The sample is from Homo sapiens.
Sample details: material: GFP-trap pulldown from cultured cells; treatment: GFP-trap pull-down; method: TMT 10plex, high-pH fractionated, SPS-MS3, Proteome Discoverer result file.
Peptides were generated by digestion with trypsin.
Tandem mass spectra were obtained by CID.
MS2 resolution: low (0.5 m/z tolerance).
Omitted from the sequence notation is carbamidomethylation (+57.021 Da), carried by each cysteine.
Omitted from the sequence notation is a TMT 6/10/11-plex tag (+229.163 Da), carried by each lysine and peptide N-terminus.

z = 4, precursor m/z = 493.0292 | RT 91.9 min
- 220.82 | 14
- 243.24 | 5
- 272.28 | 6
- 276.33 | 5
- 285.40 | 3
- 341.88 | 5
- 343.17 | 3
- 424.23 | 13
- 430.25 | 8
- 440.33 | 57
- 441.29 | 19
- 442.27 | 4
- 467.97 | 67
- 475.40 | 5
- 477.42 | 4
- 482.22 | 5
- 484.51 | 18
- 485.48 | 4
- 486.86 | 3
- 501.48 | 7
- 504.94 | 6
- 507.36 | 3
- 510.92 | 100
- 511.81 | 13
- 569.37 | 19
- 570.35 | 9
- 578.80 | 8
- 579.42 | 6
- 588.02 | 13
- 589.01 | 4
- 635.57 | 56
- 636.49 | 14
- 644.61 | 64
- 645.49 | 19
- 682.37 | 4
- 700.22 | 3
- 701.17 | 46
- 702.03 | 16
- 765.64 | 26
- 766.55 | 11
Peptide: IHYLDTTTLIEPAPR (99%)
Modified residues: only the fixed ones
Observed mass: 1968.088 Da
Residues the ladder does not order: I1-T6, P12-A13, P14-R15
Labelled peaks:
- 220.82 | 14 (y4(2+))
- 243.24 | 5 (none)
- 272.28 | 6 (y2)
- 276.33 | 5 (none)
- 285.40 | 3 (y5(2+))
- 341.88 | 5 (y6(2+))
- 343.17 | 3 (none)
- 424.23 | 13 (none)
- 430.25 | 8 (none)
- 440.33 | 57 (y4)
- 441.29 | 19 (y4+i)
- 442.27 | 4 (none)
- 467.97 | 67 (none)
- 475.40 | 5 (none)
- 477.42 | 4 (none)
- 482.22 | 5 (none)
- 484.51 | 18 (none)
- 485.48 | 4 (none)
- 486.86 | 3 (b6(2+))
- 501.48 | 7 (none)
- 504.94 | 6 (none)
- 507.36 | 3 (none)
- 510.92 | 100 (none)
- 511.81 | 13 (none)
- 569.37 | 19 (y5)
- 570.35 | 9 (y5+i)
- 578.80 | 8 (none)
- 579.42 | 6 (none)
- 588.02 | 13 (b8(2+))
- 589.01 | 4 (none)
- 635.57 | 56 (b9-18(2+))
- 636.49 | 14 (none)
- 644.61 | 64 (b9(2+))
- 645.49 | 19 (none)
- 682.37 | 4 (y6)
- 700.22 | 3 (none)
- 701.17 | 46 (b10(2+))
- 702.03 | 16 (none)
- 765.64 | 26 (b11(2+))
- 766.55 | 11 (none)